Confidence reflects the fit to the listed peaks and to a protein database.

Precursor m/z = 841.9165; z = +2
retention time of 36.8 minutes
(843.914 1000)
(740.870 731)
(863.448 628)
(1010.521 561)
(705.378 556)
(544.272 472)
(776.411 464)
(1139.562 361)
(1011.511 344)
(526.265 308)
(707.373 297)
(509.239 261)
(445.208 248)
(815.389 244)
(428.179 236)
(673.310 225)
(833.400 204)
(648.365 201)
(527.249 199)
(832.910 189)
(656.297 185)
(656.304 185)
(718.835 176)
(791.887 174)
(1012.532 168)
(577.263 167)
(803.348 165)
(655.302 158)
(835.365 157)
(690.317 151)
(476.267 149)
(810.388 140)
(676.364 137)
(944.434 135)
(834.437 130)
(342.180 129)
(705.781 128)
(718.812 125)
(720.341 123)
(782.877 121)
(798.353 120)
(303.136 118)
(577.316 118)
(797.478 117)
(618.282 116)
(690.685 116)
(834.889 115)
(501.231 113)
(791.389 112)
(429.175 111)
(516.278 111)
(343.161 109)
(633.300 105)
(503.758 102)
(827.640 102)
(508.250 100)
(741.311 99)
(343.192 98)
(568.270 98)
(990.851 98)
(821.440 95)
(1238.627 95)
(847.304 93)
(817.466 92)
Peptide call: TTAGNVEFSAGATLTDK
How sure: confident, 99%
Bonds covered: 11 of 16; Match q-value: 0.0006; Neutral mass: 1681.818 Da; Order not shown by the fragments: A3-N5, L14-K17
Peak assignments: 740.870 y15++; 863.448 y9; 1010.521 y10; 705.378 y7; 544.272 b6; 776.411 y8; 1139.562 y11; 526.265 b6-H2O; 445.208 b5; 428.179 b5-NH3; 673.310 b7; 833.400 parent-NH3++; 648.365 y6; 527.249 b6-NH3; 832.910 parent-H2O++; 656.297 b7-NH3; 791.887 y16++ isotope; 803.348 b8-NH3; 655.302 b7-H2O; 476.267 y4; 342.180 int(AGNV); 782.877 y16-NH3++; 577.316 y5; 791.389 y16++; 516.278 a6; 343.161 int(NVE); 1238.627 y12

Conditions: Sample: Phocaeicola dorei CL02T00C15. Experimental condition: strain: CL02T00C15; medium: SAB+ broth. The proteins had been digested by trypsin. The mass spectrometer used for acquisition was timsTOF Pro.